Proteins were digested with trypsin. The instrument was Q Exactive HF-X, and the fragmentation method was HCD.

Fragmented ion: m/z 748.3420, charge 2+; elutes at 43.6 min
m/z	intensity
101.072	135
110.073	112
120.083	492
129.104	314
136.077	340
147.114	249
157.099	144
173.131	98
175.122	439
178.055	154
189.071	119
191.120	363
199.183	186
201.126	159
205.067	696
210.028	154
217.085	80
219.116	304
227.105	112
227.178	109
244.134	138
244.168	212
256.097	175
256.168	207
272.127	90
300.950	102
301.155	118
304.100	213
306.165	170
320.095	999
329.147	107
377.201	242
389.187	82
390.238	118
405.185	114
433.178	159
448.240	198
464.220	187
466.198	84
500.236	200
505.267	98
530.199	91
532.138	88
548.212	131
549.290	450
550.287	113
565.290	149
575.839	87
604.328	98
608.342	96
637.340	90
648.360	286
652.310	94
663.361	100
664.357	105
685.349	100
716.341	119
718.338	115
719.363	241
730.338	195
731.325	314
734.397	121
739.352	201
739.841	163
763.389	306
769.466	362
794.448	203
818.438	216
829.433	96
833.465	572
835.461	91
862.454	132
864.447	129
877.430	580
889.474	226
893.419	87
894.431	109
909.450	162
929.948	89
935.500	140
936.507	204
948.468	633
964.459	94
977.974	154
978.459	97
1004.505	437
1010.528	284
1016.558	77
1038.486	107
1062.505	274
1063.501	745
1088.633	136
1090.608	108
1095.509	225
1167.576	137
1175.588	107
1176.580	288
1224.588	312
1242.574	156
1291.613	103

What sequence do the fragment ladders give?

Since the precursor at m/z 748.3420 has charge 2+, its neutral mass is 1494.669 Da.

The y-ion series, read from the C-terminus, with a start of 19.018 (water plus a proton):
y1 175.122: +156.104 = R
y2 306.165: +131.043 = M
y3 377.201: +71.036 = A
y4 448.240: +71.039 = A
y5 549.290: +101.050 = T
y6 648.360: +99.070 = V
y7 763.389: +115.029 = D
y8 877.430: +114.041 = N
y9 948.468: +71.038 = A
y10 1063.501: +115.033 = tentatively D
y11 1176.580: +113.079 = L/I
y12 1291.613: +115.033 = D
Delta mass, final y ion to intact peptide (MH+): 204.06 = possibly C + T, or G + M(+15.99) (order not shown)

Start at 1.007 (a proton) and follow the b series from the N-terminus:
b2 205.067: +204.060 = possibly C + T, or G + M(+15.99) (order not shown)
b3 320.095: +115.028 = D
b4 433.178: +113.083 = L/I
b5 548.212: +115.034 = tentatively D

Together the steps give {204.060}DL{115.034}ANDVTAAMR, with each open stretch written as its mass. L stands for leucine or isoleucine, which have the same mass.

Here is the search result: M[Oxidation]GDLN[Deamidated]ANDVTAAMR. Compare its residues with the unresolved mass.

- M[Oxidation]G: calculated 204.057, observed 204.060
- N[Deamidated]: calculated 115.027, observed 115.034
The whole peptide comes to 1494.644 Da, against 1494.669 measured.

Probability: 99%
Labelled peaks: 175.12 = y1, 306.17 = y2, 377.20 = y3, 448.24 = y4, 549.29 = y5, 648.36 = y6, 763.39 = y7, 877.43 = y8, 948.47 = y9, 1063.50 = y10, 1176.58 = y11, 1291.61 = y12, 205.07 = b2, 320.10 = b3, 433.18 = b4, 548.21 = b5, 256.10 = b3-CH4SO, 530.20 = b5-H2O, 405.19 = a4, 716.34 = p-CH4SO(2+), 244.13 = internal TAA, 329.15 = internal NDV